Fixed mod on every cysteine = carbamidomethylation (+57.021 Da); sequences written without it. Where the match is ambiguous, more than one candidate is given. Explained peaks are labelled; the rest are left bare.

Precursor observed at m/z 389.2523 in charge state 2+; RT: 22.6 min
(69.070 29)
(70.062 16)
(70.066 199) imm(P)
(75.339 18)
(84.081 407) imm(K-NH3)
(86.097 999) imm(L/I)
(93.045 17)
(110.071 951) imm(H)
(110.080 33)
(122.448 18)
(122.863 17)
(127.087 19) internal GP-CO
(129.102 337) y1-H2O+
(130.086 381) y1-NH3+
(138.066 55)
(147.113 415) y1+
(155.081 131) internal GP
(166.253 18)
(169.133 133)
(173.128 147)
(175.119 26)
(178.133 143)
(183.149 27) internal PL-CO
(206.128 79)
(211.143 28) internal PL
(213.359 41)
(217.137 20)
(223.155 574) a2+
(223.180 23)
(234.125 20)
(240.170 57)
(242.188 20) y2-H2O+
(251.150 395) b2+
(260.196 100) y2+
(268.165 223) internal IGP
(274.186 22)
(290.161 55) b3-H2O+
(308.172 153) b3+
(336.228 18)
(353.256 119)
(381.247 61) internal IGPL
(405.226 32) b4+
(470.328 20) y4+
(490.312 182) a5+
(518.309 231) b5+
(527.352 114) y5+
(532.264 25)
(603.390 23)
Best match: HIGPLIK
Probability: 98%
Modified residues: none
Elemental formula: C37H64N10O8
Theoretical neutral mass: 776.4909 Da
Bonds covered: 5 of 6
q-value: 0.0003
Neutral mass: 776.490 Da
Residues whose order the peaks leave open: H1-I2

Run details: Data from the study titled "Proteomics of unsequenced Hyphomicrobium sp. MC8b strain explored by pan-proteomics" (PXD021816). The sample is from Hyphomicrobium sp. MC8b. Peptides were generated by digestion with trypsin. Which instrument? Q Exactive HF.